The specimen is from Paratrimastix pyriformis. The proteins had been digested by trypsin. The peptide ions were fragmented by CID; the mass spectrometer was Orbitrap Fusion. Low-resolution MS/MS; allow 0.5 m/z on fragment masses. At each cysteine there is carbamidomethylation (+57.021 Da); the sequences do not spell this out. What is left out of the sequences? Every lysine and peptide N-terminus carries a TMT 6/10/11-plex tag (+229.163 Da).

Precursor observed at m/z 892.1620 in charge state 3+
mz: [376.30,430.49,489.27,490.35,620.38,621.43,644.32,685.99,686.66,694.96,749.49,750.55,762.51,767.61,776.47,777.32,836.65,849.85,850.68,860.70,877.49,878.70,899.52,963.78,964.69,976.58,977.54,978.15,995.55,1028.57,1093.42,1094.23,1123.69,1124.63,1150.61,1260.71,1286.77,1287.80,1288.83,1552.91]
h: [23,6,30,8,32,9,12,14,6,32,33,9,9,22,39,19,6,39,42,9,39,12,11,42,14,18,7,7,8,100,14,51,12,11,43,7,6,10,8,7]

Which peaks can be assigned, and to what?
376.30 (y1); 489.27 (y2 or y6++); 620.38 (y3); 621.43 (y3 13C); 644.32 (b10++ or y8++); 685.99 (b11-H2O++ or y9-NH3++); 749.49 (y4); 750.55 (y4 13C); 767.61 (b12-H2O++); 776.47 (b12++); 849.85 (b13++); 877.49 (y5); 899.52 (b14++); 963.78 (b15++); 976.58 (y6); 977.54 (y6 13C); 1093.42 (b17++); 1123.69 (y7); 1124.63 (y7 13C); 1286.77 (y8); 1287.80 (b10); 1288.83 (b10 13C)

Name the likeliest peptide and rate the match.
IRPEATGYGLTYFVQEMLK
Confidence: near certain, 99%

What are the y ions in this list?
y1, y3, y4, y5, y6, y7 and y8.

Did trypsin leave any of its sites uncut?
No site was missed.